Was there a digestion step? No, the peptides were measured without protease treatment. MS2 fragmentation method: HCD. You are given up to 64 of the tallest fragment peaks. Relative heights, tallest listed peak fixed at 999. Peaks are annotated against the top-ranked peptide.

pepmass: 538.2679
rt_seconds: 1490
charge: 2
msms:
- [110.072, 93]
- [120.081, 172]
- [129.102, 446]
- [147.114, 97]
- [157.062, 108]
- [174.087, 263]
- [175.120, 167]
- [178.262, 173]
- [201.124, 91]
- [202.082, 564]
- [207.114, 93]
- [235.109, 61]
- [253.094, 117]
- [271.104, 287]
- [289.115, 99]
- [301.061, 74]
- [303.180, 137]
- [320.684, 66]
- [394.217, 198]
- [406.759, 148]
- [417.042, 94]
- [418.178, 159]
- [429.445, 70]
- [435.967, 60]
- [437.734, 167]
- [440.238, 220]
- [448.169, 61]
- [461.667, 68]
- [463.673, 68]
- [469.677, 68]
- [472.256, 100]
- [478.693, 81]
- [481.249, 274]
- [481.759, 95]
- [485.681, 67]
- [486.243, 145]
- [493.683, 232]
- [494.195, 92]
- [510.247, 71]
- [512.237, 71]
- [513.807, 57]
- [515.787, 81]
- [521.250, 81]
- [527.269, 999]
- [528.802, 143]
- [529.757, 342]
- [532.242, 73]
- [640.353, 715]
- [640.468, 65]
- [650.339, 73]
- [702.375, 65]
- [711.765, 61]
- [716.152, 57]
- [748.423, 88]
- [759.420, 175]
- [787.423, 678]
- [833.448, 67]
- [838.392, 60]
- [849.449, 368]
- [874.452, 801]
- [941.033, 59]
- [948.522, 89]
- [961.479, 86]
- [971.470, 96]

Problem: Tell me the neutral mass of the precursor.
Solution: 1074.521 Da; that is (m/z − 1.00728) times 2.

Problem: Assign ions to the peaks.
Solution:
ion	m/z
y1	175.120
y2	303.180
y3	440.238
y4	527.269
y5	640.353
y5^2+	320.684
y6	787.423
y6^2+	394.217
y7	874.452
y7^2+	437.734
y8	961.479
y8^2+	481.249
b2	202.082
b3	289.115
y4-NH3	510.247
b3-H2O	271.104
b4-H2O	418.178
b5-NH3	532.242
a2	174.087
parent-NH3^2+	529.757
int. IS	201.124
int. SF-CO	207.114
int. SF	235.109
immonium H	110.072
immonium F	120.081

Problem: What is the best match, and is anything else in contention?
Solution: NSSFISHQR
How sure: very strong

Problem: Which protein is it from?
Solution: Zinc finger protein 485 (ZNF485, Q8NCK3), residues 142 to 150.